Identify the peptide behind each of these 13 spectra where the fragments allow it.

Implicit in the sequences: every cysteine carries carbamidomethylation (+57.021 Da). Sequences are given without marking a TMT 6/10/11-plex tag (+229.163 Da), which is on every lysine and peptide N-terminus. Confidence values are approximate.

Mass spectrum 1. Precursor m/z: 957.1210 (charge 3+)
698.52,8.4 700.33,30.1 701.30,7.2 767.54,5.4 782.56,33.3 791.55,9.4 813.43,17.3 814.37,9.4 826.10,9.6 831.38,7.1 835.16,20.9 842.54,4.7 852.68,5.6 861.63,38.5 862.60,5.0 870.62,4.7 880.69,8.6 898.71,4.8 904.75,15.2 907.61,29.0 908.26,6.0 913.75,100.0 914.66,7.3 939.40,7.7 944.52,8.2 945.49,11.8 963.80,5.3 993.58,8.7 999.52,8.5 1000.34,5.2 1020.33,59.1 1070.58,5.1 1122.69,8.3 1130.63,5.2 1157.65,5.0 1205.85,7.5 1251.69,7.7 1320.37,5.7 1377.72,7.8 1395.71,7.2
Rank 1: FSLSDDVEEGSWSASVLDQQDNVL
P(correct): 90%
Precursor mass error: -3.2 ppm
Explained intensity: 69%
Protein: Protein-glutamine gamma-glutamyltransferase 2 (Tgm2, Q9WVJ6)
Protein positions: 77-100
Neutral mass: 2868.341 Da
Peptide ends: one end was not made by the enzyme
Peak annotations: {"y7": 831.38, "y8 +L": 944.52, "y10 +SV": 1130.63, "b7": 993.58, "b8 +E": 1122.69, "b9 +E": 1251.69, "b11 +GS": 1395.71, "b12^2+ +W": 791.55, "b13^2+ +S": 835.16, "b14^2+ +A": 870.62, "b15^2+ +S": 913.75, "b16^2+ +V": 963.80, "b17^2+ +L": 1020.33, "b20^2+ +DQQ": 1205.85, "b22^2+ +DN": 1320.37, "y7-H2O": 813.43, "b11-H2O": 1377.72, "b12-H2O^2+": 782.56, "b13-H2O^2+": 826.10, "b14-H2O^2+": 861.63, "b11^2+ or y6-H2O": 698.52, "y7-H2O iso1": 814.37}

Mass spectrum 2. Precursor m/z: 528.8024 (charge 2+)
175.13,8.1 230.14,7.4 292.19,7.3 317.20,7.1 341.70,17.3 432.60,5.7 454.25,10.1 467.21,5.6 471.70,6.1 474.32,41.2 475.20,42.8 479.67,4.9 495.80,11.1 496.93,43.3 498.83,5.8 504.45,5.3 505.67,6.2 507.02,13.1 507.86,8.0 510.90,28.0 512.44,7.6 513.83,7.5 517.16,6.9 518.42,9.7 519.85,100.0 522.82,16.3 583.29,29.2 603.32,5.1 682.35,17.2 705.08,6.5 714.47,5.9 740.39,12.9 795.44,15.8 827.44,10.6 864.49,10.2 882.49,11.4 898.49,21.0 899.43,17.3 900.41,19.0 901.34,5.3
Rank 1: SHEVISR
P(correct): 99%
Precursor mass error: -2.3 ppm
Explained intensity: 46%
Protein: Eukaryotic translation initiation factor 2 subunit 3, X-linked (Eif2s3, P81795)
Protein positions: 32-38
Neutral mass: 1055.590 Da
Peptide ends: one end was not made by the enzyme
Peak annotations: {"y1 +R": 175.13, "y4 +VIS": 474.32, "y5 +E": 603.32, "y6 +H": 740.39, "b1 +S": 317.20, "b2 +H": 454.25, "b3 +E": 583.29, "b4 +V": 682.35, "b4^2+": 341.70, "b5 +I": 795.44, "b6 +S": 882.49, "b6-H2O": 864.49, "parent-H2O^2+": 519.85}

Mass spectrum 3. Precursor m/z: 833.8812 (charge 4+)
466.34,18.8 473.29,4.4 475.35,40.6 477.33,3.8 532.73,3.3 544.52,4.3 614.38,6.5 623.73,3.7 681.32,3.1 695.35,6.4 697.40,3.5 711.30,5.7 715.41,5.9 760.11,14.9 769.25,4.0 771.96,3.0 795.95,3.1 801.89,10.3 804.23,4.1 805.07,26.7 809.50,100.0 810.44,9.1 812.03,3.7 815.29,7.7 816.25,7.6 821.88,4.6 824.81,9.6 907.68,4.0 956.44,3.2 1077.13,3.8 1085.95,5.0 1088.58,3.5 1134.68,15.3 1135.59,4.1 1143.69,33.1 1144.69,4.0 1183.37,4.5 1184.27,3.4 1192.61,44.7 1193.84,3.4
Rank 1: QDASERGDSAPQASS(+79.97)DLEDDPHTHTK
P(correct): 55%
Competing matches: QDASERGDSAPQAS(+79.97)SDLEDDPHTHTK, probability 35%
Protein: 2-oxo-4-hydroxy-4-carboxy-5-ureidoimidazoline decarboxylase (Urad, M0RCU5)
Protein positions: 185-210
Neutral mass: 3331.496 Da
Peak annotations, taking the likeliest candidate: {"y2 +TK": 477.33, "y3 +H": 614.38, "y4 +T": 715.41, "y6^2+ +PH": 475.35, "b2 +QD": 473.29, "b8": 1088.58, "b13^2+": 771.96, "b14^2+ +S": 815.29, "b19^2+": 1134.68, "b20^2+ +D": 1192.61, "y4-H2O": 697.40, "y6-H2O^2+": 466.34, "b19-H3PO4^2+": 1085.95, "b20-H3PO4^2+": 1143.69, "parent-H3PO4^4+": 809.50}

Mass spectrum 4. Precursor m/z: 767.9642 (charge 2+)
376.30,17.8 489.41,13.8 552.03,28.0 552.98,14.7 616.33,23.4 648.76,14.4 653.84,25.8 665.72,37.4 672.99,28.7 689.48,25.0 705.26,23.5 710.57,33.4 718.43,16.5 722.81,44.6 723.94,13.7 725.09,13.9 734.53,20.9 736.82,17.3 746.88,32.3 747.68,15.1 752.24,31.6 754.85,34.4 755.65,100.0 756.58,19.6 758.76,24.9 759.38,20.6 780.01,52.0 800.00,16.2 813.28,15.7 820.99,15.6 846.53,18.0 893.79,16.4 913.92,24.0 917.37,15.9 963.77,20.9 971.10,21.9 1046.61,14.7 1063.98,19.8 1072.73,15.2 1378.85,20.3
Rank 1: AQFLVEELK
P(correct): 70%
Neutral mass: 1533.914 Da
Peak annotations: {"y1 +K": 376.30, "y2 +L": 489.41, "y5 +VEE": 846.53, "b4": 689.48, "b6 +VE": 917.37, "b7 +E": 1046.61}

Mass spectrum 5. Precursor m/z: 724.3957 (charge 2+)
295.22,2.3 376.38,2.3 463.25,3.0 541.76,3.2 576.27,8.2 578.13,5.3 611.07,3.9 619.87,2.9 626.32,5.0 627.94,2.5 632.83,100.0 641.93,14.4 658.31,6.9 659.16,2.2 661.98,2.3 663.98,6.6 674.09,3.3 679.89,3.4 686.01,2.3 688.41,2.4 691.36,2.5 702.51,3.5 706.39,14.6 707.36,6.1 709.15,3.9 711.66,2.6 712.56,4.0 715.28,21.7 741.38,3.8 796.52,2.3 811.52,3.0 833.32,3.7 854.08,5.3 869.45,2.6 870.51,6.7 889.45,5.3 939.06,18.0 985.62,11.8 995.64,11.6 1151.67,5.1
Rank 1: VTPTIEDPSIF
P(correct): 80%
Neutral mass: 1446.777 Da
Peak annotations: {"y4": 463.25, "y5 +D": 578.13, "b5": 741.38, "b6 +E": 870.51, "b7 +D": 985.62, "b9-H2O": 1151.67, "parent-H2O^2+": 715.28}

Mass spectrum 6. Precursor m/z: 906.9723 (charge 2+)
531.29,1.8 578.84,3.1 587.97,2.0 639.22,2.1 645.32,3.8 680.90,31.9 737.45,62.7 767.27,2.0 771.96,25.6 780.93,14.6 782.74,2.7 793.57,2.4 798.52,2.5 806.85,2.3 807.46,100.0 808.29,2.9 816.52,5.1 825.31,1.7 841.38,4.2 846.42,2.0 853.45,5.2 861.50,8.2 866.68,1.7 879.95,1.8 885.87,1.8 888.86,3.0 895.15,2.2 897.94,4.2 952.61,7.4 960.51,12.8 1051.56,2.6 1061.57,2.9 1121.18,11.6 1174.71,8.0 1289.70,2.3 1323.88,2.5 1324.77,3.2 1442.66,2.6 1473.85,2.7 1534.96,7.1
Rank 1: STQDTVVTLDALSAY
P(correct): 90%
Precursor mass error: -3.0 ppm
Explained intensity: 16%
Neutral mass: 1811.930 Da
Peptide ends: one end was not made by the enzyme
Peak annotations: {"y6": 639.22, "y8 +TL": 853.45, "y9 +V": 952.61, "y10 +V": 1051.56, "b6": 861.50, "b7 +V": 960.51, "b8 +T": 1061.57, "b9 +L": 1174.71, "b10 +D": 1289.70, "b12 +AL": 1473.85, "parent-H2O^2+": 897.94}

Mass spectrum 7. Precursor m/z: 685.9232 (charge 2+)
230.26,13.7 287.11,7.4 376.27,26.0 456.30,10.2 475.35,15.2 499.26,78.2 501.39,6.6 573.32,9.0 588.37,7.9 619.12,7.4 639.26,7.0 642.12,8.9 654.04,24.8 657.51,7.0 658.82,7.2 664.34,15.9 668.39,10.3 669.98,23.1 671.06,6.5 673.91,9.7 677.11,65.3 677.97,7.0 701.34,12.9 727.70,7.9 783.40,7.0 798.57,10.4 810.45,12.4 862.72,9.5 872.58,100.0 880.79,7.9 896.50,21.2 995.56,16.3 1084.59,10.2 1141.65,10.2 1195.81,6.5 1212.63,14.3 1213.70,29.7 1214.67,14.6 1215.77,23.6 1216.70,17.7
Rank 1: GPDGNLLVK
P(correct): 99%
Precursor mass error: -1.2 ppm
Explained intensity: 52%
Protein: Omega-amidase NIT2 (Nit2, Q497B0)
Protein positions: 101-109
Neutral mass: 1369.832 Da
Peptide ends: one end was not made by the enzyme
Peak annotations: {"y1 +K": 376.27, "y2 +V": 475.35, "y3 +L": 588.37, "y6 +GNL": 872.58, "y8 +PD": 1084.59, "b1 +G": 287.11, "b3 +PD": 499.26, "b6 +GNL": 783.40, "b7 +L": 896.50, "b8 +V": 995.56, "y5-NH3": 798.57, "parent-H2O^2+": 677.11}

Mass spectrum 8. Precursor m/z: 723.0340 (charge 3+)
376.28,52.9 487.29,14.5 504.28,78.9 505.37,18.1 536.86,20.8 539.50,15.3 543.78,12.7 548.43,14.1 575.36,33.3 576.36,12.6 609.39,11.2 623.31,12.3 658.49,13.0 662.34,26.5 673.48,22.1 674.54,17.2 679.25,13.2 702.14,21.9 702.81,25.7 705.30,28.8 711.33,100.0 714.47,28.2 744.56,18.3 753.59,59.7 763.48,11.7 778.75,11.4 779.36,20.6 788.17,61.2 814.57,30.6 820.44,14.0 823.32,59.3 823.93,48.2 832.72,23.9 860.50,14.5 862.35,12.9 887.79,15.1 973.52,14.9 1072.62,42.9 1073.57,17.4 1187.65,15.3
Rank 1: LN(+0.98)SEGELVDCGTSAQK
P(correct): 80%
Neutral mass: 2166.080 Da
Peak annotations: {"y1 +K": 376.28, "y2 +Q": 504.28, "y3 +A": 575.36, "y4 +S": 662.34, "y5 +T": 763.48, "y6 +G": 820.44, "y8^2+ +DC": 548.43, "b6": 860.50, "b7 +L": 973.52, "b8 +V": 1072.62, "b8^2+": 536.86, "b9 +D": 1187.65, "b11^2+ +CG": 702.81, "b12^2+ +T": 753.59, "b14^2+ +SA": 832.72, "y8-H2O^2+": 539.50, "b12-H2O^2+": 744.56, "b13-H2O^2+": 788.17, "b14-H2O^2+": 823.32, "y2-NH3 or b7^2+": 487.29, "y2 iso1": 505.37, "y3 iso1": 576.36, "b8 iso1": 1073.57}

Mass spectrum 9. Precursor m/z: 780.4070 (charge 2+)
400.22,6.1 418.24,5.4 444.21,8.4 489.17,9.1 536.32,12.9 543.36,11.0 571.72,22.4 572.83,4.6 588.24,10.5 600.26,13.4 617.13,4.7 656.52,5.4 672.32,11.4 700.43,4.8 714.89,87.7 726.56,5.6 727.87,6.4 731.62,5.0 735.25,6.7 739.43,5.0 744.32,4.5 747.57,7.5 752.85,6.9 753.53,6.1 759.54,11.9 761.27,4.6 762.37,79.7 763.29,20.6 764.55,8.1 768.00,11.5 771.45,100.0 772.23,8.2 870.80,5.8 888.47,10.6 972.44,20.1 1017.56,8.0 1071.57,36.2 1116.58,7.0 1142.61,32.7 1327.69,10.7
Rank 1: DVVENGEVAGQTL
P(correct): 99%
Precursor mass error: -3.0 ppm
Explained intensity: 45%
Neutral mass: 1558.799 Da
Peptide ends: one end was not made by the enzyme
Peak annotations: {"y4": 418.24, "y5 +A": 489.17, "y6 +V": 588.24, "y9 +NGE": 888.47, "y10 +E": 1017.56, "y11 +V": 1116.58, "b2 +DV": 444.21, "b3 +V": 543.36, "b4 +E": 672.32, "b7 +NGE": 972.44, "b8 +V": 1071.57, "b9 +A": 1142.61, "b11 +GQ": 1327.69, "y4-H2O": 400.22, "y7-NH3": 700.43, "parent-H2O^2+": 771.45}

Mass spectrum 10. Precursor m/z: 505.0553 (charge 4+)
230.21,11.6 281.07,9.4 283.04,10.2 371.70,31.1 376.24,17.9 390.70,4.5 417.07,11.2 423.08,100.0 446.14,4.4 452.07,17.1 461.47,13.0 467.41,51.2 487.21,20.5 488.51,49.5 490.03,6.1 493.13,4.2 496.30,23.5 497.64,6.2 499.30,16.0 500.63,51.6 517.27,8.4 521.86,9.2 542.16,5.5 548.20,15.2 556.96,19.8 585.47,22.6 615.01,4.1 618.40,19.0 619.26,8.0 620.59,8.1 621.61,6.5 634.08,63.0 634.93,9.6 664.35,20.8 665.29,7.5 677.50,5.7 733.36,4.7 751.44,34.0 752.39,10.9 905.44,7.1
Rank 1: SLSFSPGHKLEK
P(correct): 99%
Precursor mass error: -2.7 ppm
Explained intensity: 78%
Neutral mass: 2016.192 Da
Peptide ends: one end was not made by the enzyme
Peak annotations: {"y1 +K": 376.24, "y3 +LE": 618.40, "y4^2+ +K": 488.51, "y5^2+ +H": 556.96, "y6^2+ +G": 585.47, "y6^3+": 390.70, "y7^2+ +P": 634.08, "y7^3+": 423.08, "y8^2+ +S": 677.50, "y8^3+": 452.07, "b3 +SLS": 517.27, "b4 +F": 664.35, "b5 +S": 751.44, "b7 +PG": 905.44, "b8^2+ +H": 521.86, "b9^3+ +K": 467.41, "b11^3+ +LE": 548.20, "y2-H2O": 487.21, "b3-H2O": 499.30, "b5-H2O": 733.36, "parent-H2O^4+": 500.63, "y3 iso1": 619.26, "b4 iso1": 665.29, "b5 iso1": 752.39}

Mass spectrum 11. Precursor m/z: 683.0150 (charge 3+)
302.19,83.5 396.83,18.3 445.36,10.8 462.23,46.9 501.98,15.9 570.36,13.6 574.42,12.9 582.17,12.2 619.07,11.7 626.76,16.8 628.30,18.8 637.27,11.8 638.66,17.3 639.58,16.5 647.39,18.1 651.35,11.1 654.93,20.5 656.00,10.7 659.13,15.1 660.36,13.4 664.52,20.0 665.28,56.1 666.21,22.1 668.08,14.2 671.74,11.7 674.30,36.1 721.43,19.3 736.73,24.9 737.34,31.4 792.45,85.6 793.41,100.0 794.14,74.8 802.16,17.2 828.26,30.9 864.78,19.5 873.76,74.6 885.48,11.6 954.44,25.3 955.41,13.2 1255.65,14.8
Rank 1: SVSAFAPICNPVLCPW
P(correct): 90%
Precursor mass error: -1.9 ppm
Explained intensity: 52%
Protein: S-formylglutathione hydrolase (Esd, B0BNE5)
Protein positions: 168-183
Neutral mass: 2046.023 Da
Peptide ends: one end was not made by the enzyme
Peak annotations: {"y2 +PW": 302.19, "y3 +C": 462.23, "y5 +VL": 674.30, "y7 +NP": 885.48, "y10 +PIC": 1255.65, "b4": 574.42, "b5 +F": 721.43, "b6 +A": 792.45, "b6^2+": 396.83, "b7^2+ +P": 445.36, "b8^2+ +I": 501.98, "b9^2+ +C": 582.17, "b12^2+ +NPV": 737.34, "b13^2+ +L": 793.41, "b14^2+ +C": 873.76}

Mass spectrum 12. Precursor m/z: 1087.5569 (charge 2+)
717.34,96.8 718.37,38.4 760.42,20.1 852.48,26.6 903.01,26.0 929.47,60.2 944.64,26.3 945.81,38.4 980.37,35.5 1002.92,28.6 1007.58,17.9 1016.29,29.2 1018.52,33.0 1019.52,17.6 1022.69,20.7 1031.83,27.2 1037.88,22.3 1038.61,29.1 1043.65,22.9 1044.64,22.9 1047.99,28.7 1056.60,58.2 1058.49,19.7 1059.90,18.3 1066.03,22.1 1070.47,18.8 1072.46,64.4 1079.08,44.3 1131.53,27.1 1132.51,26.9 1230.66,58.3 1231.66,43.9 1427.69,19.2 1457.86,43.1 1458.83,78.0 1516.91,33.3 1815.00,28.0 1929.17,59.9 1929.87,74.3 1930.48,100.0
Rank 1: NEEDATELVTLAQAVN(+0.98)AR
P(correct): 35%
Competing matches: NEEDATELVTLAQ(+0.98)AVNAR, probability 35%
Neutral mass: 2173.099 Da
Peak annotations, taking the likeliest candidate: {"y9": 944.64, "y10 +V": 1043.65, "y14": 1457.86, "b4": 717.34, "b7 +ATE": 1018.52, "b8 +L": 1131.53, "b9 +V": 1230.66, "b11-NH3": 1427.69, "a5": 760.42, "b4 iso1": 718.37, "b7 iso1": 1019.52, "b9 iso1": 1231.66}

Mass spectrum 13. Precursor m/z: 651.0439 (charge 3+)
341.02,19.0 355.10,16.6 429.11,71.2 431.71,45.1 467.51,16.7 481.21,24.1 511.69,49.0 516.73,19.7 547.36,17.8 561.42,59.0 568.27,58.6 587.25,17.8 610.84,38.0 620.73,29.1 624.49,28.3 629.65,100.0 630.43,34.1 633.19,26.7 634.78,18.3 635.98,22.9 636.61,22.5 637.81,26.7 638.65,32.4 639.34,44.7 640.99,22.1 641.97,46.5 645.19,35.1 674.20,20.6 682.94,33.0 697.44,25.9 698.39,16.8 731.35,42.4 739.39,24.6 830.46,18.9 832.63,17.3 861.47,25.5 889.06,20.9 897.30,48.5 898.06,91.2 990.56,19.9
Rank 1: KFQVCVGSPTTLR
P(correct): 99%
Precursor mass error: -1.4 ppm
Explained intensity: 29%
Protein: Mast cell protease 2 (Mcpt2, P00770)
Protein positions: 183-195
Neutral mass: 1950.110 Da
Peptide ends: one end was not made by the enzyme
Peak annotations: {"y5": 587.25, "y8 +VGS": 830.46, "y9 +C": 990.56, "b3^2+ +KFQ": 431.71, "b5^2+ +VC": 561.42, "b6^2+ +V": 610.84, "b7^2+ +G": 639.34, "b11^2+": 832.63, "b12^2+ +L": 889.06, "y12^2+ or b8^2+": 682.94, "y7 or b9^2+": 731.35, "parent-H2O^3+": 645.19}

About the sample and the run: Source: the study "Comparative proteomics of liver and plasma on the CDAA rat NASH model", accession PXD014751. Source organism: Rattus norvegicus. Conditions of this sample: strain: Han Wistar (RjHan:WI); time: 12 weeks on diet; diet: CDAA and CSAA animals mixed in one TMT plex. The digesting enzyme was trypsin. The instrument in this experiment was Orbitrap Fusion Lumos; ions were fragmented by CID. Fragment tolerance: 0.5 m/z.